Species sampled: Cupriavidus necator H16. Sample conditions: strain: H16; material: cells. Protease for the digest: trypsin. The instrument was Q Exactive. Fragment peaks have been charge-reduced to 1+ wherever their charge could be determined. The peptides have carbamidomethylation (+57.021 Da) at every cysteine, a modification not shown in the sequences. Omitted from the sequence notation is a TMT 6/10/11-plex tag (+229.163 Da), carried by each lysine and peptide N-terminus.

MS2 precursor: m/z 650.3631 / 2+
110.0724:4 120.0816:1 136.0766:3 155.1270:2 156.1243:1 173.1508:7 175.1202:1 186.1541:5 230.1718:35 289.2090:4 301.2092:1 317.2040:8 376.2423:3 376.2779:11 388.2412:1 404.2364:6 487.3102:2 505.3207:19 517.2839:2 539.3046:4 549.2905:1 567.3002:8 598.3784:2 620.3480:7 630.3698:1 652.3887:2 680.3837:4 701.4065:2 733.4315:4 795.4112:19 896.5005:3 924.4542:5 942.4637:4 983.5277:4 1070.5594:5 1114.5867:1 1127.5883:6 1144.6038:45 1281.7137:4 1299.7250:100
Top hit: SSYLDEK, 0.99
Molecular formula: C52[13C]8H96N10[15N]2O19
Theoretical neutral mass: 1298.7124 Da
Error: -0.6 ppm
Backbone bonds with an ion: 6 of 6
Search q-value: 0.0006
From protein: C-terminal processing peptidase-3, periplasmic (ctp, Q0KET9)
Location: 80-86
Residues whose order the peaks leave open: none
Fragment matches: 136.0766 is imm(Y) | 230.1718 is cleaved tag | 289.2090 is a1 | 317.2040 is b1 | 376.2423 is a2 | 376.2779 is y1 | 404.2364 is b2 | 487.3102 is y2-H2O | 505.3207 is y2 | 539.3046 is a3 | 549.2905 is b3-H2O | 567.3002 is b3 | 620.3480 is y3 | 652.3887 is a4 | 680.3837 is b4 | 733.4315 is y4 | 795.4112 is b5 | 896.5005 is y5 | 924.4542 is b6 | 983.5277 is y6 | 1299.7250 is precursor